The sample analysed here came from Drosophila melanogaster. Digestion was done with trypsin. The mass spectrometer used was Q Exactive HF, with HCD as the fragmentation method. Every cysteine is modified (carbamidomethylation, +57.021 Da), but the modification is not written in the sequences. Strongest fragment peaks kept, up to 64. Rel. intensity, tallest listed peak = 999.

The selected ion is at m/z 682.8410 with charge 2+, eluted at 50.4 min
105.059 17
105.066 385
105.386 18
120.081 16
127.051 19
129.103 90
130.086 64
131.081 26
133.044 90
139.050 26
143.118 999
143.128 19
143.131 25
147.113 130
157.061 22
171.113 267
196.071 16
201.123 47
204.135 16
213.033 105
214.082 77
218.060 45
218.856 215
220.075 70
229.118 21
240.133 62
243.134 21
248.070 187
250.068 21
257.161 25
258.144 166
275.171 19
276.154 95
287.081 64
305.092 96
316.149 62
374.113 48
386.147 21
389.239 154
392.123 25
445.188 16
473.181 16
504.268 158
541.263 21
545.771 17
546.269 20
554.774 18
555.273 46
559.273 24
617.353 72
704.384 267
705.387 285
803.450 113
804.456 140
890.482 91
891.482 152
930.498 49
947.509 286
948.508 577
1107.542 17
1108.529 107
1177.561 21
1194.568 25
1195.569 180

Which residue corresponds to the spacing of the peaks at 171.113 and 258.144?
Spacing 87.031 -> serine (S), residue mass 87.032.

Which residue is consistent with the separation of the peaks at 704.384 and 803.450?
The spacing of 99.066 matches valine (V), whose residue mass is 99.068.

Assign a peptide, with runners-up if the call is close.
#1 GISCGSVSLDLEK, 0.99

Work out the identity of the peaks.
y_1-H2O (129.103), y_1-NH3 (130.086), imm C(cam) (133.044), a_2 (143.118), y_1 (147.113), b_2 (171.113), internal IS (201.123), internal CG (218.060), internal SC-CO (220.075), internal LD (229.118), b_3-H2O (240.133), internal LE (243.134), internal SC (248.070), b_3 (258.144), y_2 (276.154), internal SCG-H2O (287.081), internal SCG (305.092), internal SLD (316.149), y_3 (389.239), internal SCGS (392.123), y_4 (504.268), y_5 (617.353), y_6 (704.384), y_7 (803.450), y_8 (890.482), y_9 (947.509), y_10 (1107.542), y_11 (1194.568)

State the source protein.
Dihydrolipoyl dehydrogenase (Dld, Q9VVL7), residues 106 to 118.